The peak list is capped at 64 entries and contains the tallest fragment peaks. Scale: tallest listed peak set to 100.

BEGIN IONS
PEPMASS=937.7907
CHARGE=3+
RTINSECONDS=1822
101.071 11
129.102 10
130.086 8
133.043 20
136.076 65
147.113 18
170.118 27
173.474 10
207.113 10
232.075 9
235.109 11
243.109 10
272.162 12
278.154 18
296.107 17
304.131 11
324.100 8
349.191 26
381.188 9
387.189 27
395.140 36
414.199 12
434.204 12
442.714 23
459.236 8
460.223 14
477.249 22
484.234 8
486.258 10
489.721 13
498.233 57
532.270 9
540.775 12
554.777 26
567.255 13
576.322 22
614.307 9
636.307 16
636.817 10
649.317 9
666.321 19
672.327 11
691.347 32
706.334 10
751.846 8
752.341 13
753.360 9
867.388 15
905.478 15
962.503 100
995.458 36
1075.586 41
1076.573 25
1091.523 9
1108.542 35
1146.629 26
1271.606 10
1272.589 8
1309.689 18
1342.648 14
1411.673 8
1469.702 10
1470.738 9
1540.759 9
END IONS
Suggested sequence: KDHADVSNQLYAC(cam)YAIGK(hib)DVQAMK (0.90)
Mods: carbamidomethylation on C13 and hydroxyisobutyrylation on K18
Molecular formula: C121H191N33O40S2
Error: +4.8 ppm
Bond coverage: 20 of 23
Protein's organism: Mus musculus
Identified fragments: 101.071 Q immonium; 129.102 y1-H2O; 130.086 y1-NH3; 133.043 C(cam) immonium; 136.076 Y immonium; 147.113 y1; 207.113 int(YA-CO); 232.075 int(AC(cam)); 235.109 int(YA); 243.109 int(NQ); 272.162 int(GK(hib)); 278.154 y2; 296.107 int(C(cam)Y-CO); 324.100 int(C(cam)Y); 349.191 y3; 381.188 b3; 387.189 int(GK(hib)D); 395.140 int(YAC(cam)); 414.199 int(DVQA); 434.204 b8 2+; 460.223 y4-NH3; 477.249 y4; 486.258 int(GK(hib)DV); 489.721 b9-NH3 2+; 498.233 b9 2+; 554.777 b10 2+; 567.255 b5; 576.322 y5; 636.307 b11 2+; 666.321 b6; 691.347 y6; 751.846 b13 2+; 752.341 b13 2+ isotope; 753.360 b7; 867.388 b8; 905.478 y7; 962.503 y8; 995.458 b9; 1075.586 y9; 1091.523 b10-NH3; 1108.542 b10; 1146.629 y10; 1271.606 b11; 1309.689 y11; 1342.648 b12; 1469.702 y12; 1540.759 y13

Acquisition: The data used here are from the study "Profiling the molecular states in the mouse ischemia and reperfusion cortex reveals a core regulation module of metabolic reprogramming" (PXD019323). The material is from Mus musculus. The study examines how lactate accumulating during the ischemia stage of ischemic stroke affects brain injury through protein lysine lactylation. Label-free proteome and lactylproteome profiling compared mouse ischemic cortex from sham mice, mice after 6 h ischemia, and mice after 1.5 h ischemia plus 24 h reperfusion, with three replicates per group. Proteolysis: trypsin. Fragment spectra were generated by HCD and measured on Q Exactive Plus.